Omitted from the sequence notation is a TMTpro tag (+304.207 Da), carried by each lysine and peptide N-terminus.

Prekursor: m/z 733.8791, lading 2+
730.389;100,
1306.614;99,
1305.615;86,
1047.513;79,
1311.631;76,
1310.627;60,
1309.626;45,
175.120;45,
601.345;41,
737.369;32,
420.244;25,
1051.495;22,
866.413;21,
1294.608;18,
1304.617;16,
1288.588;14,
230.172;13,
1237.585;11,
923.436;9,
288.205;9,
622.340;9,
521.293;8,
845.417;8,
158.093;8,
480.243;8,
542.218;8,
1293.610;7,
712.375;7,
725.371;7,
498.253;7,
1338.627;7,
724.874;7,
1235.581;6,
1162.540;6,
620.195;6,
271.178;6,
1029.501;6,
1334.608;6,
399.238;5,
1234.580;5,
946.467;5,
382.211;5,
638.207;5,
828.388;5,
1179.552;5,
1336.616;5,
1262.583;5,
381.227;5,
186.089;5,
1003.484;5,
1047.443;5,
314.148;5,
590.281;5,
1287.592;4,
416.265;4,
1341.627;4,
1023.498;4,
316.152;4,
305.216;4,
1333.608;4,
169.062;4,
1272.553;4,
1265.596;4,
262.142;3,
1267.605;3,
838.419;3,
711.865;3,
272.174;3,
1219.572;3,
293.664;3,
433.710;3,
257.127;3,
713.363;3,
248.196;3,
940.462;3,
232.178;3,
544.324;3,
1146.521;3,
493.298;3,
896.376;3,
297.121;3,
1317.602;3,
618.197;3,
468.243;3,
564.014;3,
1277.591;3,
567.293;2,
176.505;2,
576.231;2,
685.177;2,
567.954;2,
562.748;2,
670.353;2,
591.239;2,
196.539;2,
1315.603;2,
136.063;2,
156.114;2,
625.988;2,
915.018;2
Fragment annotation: 158.093 y1-NH3; 175.120 y1; 186.089 internal-GQ; 257.127 internal-QQ; 271.178 y2-NH3; 288.205 y2; 305.216 intact tag; 314.148 internal-GQQ; 399.238 y3-NH3; 416.265 y3; 420.244 b1; 493.298 a2; 521.293 b2; 544.324 y4; 601.345 y5; 622.340 b3; 712.375 y6-H2O; 713.363 y6-NH3; 724.874 parent-H2O^2+; 725.371 parent-NH3^2+; 730.389 y6; 737.369 b4; 828.388 y7-NH3; 838.419 a5; 845.417 y7; 866.413 b5; 923.436 b6; 946.467 y8; 1023.498 a7; 1029.501 y9-H2O; 1047.513 y9; 1051.495 b7; 1179.552 b8
Possible identities:
  DTTDEGQQLR	near certain, 99%
Modifications: only the fixed ones; Bond coverage: 9 of 9; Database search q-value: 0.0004; Species: Mus musculus; Measured neutral mass: 1465.744 Da

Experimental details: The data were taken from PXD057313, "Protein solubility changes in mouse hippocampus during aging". Derived from Mus musculus. Recorded for this sample: run type: fraction series; material: hippocampus; fraction: 7. Protein digestion was performed with trypsin. How were the spectra acquired? On Orbitrap Exploris 480, using HCD.